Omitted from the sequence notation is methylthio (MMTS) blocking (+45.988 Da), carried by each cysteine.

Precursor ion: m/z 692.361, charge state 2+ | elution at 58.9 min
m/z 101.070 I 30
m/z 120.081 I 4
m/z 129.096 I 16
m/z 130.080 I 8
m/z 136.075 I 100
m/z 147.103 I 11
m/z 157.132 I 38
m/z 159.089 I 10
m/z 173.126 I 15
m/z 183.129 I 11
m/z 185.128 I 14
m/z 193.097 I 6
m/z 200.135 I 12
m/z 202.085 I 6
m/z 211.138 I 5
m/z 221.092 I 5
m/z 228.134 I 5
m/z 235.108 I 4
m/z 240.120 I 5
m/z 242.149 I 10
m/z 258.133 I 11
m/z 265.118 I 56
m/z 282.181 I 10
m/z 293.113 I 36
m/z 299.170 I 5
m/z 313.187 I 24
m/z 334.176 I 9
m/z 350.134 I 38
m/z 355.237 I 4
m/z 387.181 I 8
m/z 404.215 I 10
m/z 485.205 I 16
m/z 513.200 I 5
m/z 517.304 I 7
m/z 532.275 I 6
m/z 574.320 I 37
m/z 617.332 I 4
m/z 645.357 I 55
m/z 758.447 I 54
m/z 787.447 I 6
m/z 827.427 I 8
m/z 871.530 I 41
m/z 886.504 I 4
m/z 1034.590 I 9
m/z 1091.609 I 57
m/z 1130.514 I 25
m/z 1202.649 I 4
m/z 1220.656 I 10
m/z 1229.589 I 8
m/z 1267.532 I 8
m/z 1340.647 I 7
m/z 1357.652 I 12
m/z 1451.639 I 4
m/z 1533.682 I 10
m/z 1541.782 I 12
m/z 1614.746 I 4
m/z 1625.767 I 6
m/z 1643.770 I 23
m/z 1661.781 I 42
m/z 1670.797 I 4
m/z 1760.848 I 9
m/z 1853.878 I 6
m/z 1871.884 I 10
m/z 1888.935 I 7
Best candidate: YEGYLLAGLQEK
Estimated probability: 99%
Lower-ranked matches: -
Mods: none
Formula: C64H98N14O20
Calculated monoisotopic mass: 1382.7082 Da
Bonds covered: 9 of 11
Neutral mass: 1382.707 Da
Peak assignments: 136.075 imm. Y; 1091.609 y10; 265.118 a2; 645.357 y6; 758.447 y7; 871.530 y8; 350.134 b3; 157.132 internal LA-CO; 574.320 y5; 293.113 b2; 101.070 imm. Q; 485.205 a4; 185.128 internal LA; 1220.656 y11; 404.215 y3; 242.149 internal LQ; 1034.590 y9; 334.176 internal GYL; 517.304 y4; 193.097 internal GY-CO; 221.092 internal GY; 299.170 internal GLQ; 513.200 b4; 355.237 internal LLAG; 1202.649 y11-H2O

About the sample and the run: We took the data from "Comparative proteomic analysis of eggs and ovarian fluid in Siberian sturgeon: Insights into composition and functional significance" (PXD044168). Sampled organism(s): Acipenser baerii. Cleaved with trypsin. Note that the instrument was Orbitrap Exploris 480.